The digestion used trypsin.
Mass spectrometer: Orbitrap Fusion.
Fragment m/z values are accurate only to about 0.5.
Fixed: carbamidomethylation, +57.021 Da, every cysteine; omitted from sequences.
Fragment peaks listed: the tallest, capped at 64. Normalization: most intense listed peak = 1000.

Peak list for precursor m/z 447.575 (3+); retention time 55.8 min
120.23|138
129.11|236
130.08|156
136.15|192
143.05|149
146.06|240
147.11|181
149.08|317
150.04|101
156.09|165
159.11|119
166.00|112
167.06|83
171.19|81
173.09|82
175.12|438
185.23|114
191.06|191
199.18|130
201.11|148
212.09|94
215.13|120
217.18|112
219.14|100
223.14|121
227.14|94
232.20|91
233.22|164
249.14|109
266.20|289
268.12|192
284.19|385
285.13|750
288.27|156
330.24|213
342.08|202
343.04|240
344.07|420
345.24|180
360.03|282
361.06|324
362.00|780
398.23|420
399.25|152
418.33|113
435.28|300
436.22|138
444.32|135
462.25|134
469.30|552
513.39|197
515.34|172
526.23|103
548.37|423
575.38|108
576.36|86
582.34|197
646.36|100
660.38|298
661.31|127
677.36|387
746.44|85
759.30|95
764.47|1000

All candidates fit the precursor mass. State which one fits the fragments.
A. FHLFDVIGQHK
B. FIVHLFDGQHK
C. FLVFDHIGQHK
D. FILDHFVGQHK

Final answer: A, FHLFDVIGQHK.

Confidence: 0.99
Fragment matches: y1-H2O+ at 129.11 | y1+ at 147.11 | y2-H2O+ or y7+++ at 266.20 | y2+ at 284.19 | b2+ at 285.13 | b3+ at 398.23 | b3+ isotope at 399.25 | y4+ at 469.30 | y5+ at 582.34 | b5+ at 660.38 | b5+ isotope at 661.31 | b6+ at 759.30